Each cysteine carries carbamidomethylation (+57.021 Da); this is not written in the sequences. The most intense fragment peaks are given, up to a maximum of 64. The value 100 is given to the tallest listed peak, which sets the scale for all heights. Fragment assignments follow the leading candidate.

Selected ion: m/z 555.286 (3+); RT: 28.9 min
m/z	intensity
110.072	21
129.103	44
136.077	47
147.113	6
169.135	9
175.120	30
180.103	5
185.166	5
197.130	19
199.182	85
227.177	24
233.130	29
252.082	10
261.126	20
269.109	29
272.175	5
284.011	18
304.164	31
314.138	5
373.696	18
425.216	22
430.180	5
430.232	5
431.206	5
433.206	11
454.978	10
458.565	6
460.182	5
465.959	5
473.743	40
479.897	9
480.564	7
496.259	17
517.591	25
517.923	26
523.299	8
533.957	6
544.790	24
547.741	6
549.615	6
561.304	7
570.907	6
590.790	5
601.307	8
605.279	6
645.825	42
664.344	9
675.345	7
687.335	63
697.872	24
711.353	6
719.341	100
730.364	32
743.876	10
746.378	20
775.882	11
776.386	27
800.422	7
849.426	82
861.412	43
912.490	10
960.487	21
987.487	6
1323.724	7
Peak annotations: [(175.120, "y1"), (304.164, "y2"), (433.206, "y3"), (561.304, "y4"), (675.345, "y5"), (746.378, "y6"), (373.696, "y6++"), (861.412, "y7"), (431.206, "y7++"), (960.487, "y8"), (544.790, "y9++"), (645.825, "y11++"), (719.341, "y12++"), (479.897, "y12+++"), (775.882, "y13++"), (517.591, "y13+++"), (227.177, "b2"), (687.335, "b6-NH3"), (199.182, "a2"), (533.957, "precursor-CH4SO+++"), (549.615, "precursor-NH3+++"), (261.126, "int. LM(+15.99)"), (430.232, "int. SDKV"), (517.923, "y13+++ isotope")]
Candidates:
- LLM(+15.99)SDKVDANKEER (99%)
Theoretical neutral mass: 1662.8247 Da; Explained intensity: 51%; Cleavages seen: 12 of 13; From protein: Protocadherin gamma-A5 (PCDHGA5, Q9Y5G8); Protein positions: 791-804; Residues whose order the peaks leave open: S4-D5

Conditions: Sample source (organism): Homo sapiens. These are HCD spectra.